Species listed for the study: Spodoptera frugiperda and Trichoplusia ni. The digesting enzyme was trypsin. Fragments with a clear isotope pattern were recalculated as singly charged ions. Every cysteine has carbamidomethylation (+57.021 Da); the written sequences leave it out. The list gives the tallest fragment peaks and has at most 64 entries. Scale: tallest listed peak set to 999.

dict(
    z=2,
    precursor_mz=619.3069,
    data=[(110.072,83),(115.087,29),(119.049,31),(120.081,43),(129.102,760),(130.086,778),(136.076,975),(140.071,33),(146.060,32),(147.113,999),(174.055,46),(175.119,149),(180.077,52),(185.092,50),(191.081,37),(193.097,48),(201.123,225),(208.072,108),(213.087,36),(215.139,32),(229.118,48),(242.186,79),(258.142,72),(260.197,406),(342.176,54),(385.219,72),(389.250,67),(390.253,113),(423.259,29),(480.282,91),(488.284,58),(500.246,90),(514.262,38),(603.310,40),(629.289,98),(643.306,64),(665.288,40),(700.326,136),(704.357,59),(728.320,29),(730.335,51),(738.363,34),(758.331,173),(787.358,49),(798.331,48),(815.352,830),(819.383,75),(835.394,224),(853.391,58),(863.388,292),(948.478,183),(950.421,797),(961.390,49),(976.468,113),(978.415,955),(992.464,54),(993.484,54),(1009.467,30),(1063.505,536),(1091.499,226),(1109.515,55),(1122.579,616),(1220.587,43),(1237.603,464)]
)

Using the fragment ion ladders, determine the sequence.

The precursor is at m/z 619.3069, its charge is 2+, and its neutral mass is 1236.599 Da.

y series, read from the C-terminus, beginning at water plus a proton (19.018):
y1 147.113: +128.095 = K
y2 260.197: +113.084 = L/I
y3 423.259: +163.062 = Y
y4 480.282: +57.023 = G
y6 738.363: +258.081 = a mass that would fit E + E
y7 853.391: +115.028 = D
y9 1122.579: +269.188 = tentatively L/I + R, order unknown
Gap from the last y ion to MH+: 115.03 = D

b ladder from the N-terminus, baseline proton = 1.007:
b2 229.118: +228.111 = tentatively D + L/I, or E + V, or M + P, order unknown
b3 385.219: +156.101 = R
b4 500.246: +115.027 = D
b5 629.289: +129.043 = E
b6 758.331: +129.042 = E
b7 815.352: +57.021 = G
b8 978.415: +163.063 = Y
b9 1091.499: +113.084 = L/I
Difference between MH+ less water and the last b ion: 128.10 = K

Across the two ladders, b 229.118 to the complement of y 1122.579: 113.08 = L/I

Matched to DIRDEEGYLK, 1236.599 Da calc. The masses do not tell L from I, so that choice is not read from the ladders.

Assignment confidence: confident
Identified fragments: y1-H2O at 129.10; y1-NH3 at 130.09; immonium Y at 136.08; y1 at 147.11; a2 at 201.12; b2 at 229.12; y2-H2O at 242.19; y2 at 260.20; b3 at 385.22; y3 at 423.26; y4 at 480.28; b4 at 500.25; internal IRDE at 514.26; b5 at 629.29; a6 at 730.34; y6 at 738.36; b6 at 758.33; a7 at 787.36; b7-NH3 at 798.33; b7 at 815.35; y7 at 853.39; a8 at 950.42; b8-NH3 at 961.39; b8 at 978.42; y8-NH3 at 992.46; a9 at 1063.51; b9 at 1091.50; y9 at 1122.58; parent at 1237.60